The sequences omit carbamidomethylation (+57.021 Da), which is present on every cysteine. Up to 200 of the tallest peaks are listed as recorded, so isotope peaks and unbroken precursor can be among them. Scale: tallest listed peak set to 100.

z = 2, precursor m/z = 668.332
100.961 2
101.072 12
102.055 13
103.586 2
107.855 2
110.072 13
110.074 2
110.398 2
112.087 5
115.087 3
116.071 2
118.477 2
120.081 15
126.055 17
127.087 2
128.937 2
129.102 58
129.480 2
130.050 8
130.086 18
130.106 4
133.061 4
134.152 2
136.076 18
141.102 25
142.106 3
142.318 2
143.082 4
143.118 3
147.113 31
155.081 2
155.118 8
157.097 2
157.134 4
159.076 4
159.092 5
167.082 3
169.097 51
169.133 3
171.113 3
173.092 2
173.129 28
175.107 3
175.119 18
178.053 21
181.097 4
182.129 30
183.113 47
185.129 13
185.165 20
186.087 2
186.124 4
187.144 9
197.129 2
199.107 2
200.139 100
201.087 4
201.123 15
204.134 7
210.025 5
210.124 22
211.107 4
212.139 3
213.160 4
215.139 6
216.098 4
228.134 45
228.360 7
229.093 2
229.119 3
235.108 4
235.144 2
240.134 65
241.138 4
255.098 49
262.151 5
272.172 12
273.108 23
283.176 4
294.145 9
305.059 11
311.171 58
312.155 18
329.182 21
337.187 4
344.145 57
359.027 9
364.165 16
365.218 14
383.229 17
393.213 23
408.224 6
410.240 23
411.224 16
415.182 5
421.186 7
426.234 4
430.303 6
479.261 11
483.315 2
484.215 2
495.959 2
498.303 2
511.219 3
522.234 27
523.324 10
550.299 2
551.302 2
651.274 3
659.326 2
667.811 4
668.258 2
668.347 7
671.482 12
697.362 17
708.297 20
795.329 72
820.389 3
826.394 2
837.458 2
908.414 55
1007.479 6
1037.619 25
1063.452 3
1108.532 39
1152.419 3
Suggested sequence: QVTVISGETGCGK
Estimated probability: 99%
Mods: only the fixed ones
Theoretical neutral mass: 1334.6500 Da
Protein: ATP-dependent DNA/RNA helicase DHX36 (Dhx36, Q8VHK9)
Species: Mus musculus
Neutral mass: 1334.649 Da
Termini: one end was not made by the enzyme
Peak identities: 101.072 is a1; 102.055 is immonium E; 129.102 is y1-18; 130.086 is y1-17; 147.113 is y1; 159.076 is int TG; 173.129 is int VT-28; 183.113 is int VT-18; 185.165 is int VI-28; 186.124 is y2-18; 200.139 is a2; 201.123 is int VT; 204.134 is y2; 210.124 is b2-18; 211.107 is b2-17; 213.160 is int VI; 228.134 is b2; 311.171 is b3-18; 312.155 is b3-17; 329.182 is b3; 364.165 is y3; 410.240 is b4-18; 411.224 is b4-17; 421.186 is y4; 522.234 is y5; 523.324 is b5-18; 651.274 is y6; 659.326 is precursor-18(2+); 708.297 is y7; 795.329 is y8; 908.414 is y9; 1007.479 is y10; 1108.532 is y11

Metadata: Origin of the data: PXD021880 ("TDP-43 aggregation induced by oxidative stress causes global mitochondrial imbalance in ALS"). The sample originates from Mus musculus. Enzyme used for proteolysis: trypsin. The spectra were recorded on Q Exactive HF. Note that fragments of known charge are reported as if singly charged.